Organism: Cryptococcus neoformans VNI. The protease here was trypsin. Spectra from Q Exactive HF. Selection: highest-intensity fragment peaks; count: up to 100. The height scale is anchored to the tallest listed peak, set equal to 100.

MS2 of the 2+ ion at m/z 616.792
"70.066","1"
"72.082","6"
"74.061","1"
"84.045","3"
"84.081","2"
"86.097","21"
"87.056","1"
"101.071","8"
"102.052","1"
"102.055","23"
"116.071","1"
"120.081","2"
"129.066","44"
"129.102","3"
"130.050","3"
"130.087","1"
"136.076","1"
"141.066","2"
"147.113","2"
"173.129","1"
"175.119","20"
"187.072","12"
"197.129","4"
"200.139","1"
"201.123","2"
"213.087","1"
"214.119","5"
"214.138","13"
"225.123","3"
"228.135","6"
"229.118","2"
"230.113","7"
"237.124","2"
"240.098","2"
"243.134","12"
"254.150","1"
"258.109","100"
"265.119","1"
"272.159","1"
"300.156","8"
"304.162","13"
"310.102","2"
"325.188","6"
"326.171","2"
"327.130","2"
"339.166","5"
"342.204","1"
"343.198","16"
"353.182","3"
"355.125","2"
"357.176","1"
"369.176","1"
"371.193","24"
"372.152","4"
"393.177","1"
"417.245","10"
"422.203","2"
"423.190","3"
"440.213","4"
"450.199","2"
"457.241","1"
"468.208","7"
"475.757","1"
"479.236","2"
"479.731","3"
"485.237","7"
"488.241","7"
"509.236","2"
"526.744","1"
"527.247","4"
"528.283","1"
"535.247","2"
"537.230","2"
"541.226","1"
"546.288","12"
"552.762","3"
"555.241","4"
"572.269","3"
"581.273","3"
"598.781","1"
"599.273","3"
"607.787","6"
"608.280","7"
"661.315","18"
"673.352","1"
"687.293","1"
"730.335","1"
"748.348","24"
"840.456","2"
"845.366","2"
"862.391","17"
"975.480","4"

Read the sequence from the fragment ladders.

A precursor at m/z 616.792 with charge 2+ means a neutral mass of 1231.569 Da.

y ions: C-terminus first, starting mass water plus a proton (19.018):
y1 175.119: +156.101 = R
y2 304.162: +129.043 = E
y3 417.245: +113.083 = L/I
y4 546.288: +129.043 = E
y5 661.315: +115.027 = D
y6 748.348: +87.033 = S
y7 862.391: +114.043 = N
y8 975.480: +113.089 = L/I
Intact peptide (MH+) less the final y ion: 257.10 = tentatively A + W, or C(+57.02) + P, or E + Q, order unknown

Here is the b series, read from the N-terminus and starting from a proton (1.007):
b? 129.066: +128.059 = tentatively Q, or A + G, order unknown
b? 258.109: +129.043 = E
b? 371.193: +113.084 = L/I
b? 485.237: +114.044 = N
b? 572.269: +87.032 = S
b? 687.293: +115.024 = D

That gives {128.059}ELNSDELER; these steps do not settle the rest. Read L as L or I.

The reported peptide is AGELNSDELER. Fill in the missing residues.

128.059: AG, 128.059 by calculation
Calculated mass 1231.568 Da; observed 1231.569 Da.

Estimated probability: 99%
Peak assignments: 175.119 is y1 | 304.162 is y2 | 417.245 is y3 | 546.288 is y4 | 661.315 is y5 | 748.348 is y6 | 862.391 is y7 | 975.480 is y8 | 488.241 is y8^2 | 552.762 is y9^2 | 581.273 is y10^2 | 129.066 is b2 | 258.109 is b3 | 371.193 is b4 | 485.237 is b5 | 572.269 is b6 | 687.293 is b7 | 528.283 is y4-H2O | 730.335 is y6-H2O | 845.366 is y7-NH3 | 423.190 is y7-NH3^2 | 479.236 is y8-H2O^2 | 479.731 is y8-NH3^2 | 240.098 is b3-H2O | 353.182 is b4-H2O | 468.208 is b5-NH3 | 555.241 is b6-NH3 | 101.071 is a2 | 230.113 is a3 | 343.198 is a4 | 457.241 is a5 | 607.787 is prec-H2O^2 | 608.280 is prec-NH3^2 | 187.072 is int(GE) | 200.139 is int(LN-CO) | 225.123 is int(EL-H2O) | 228.135 is int(LN) | 243.134 is int(EL) | 300.156 is int(GEL) | 339.166 is int(ELN-H2O) | 357.176 is int(ELN) | 84.045 is imm(E-H2O) | 86.097 is imm(L/I) | 87.056 is imm(N) | 102.055 is imm(E)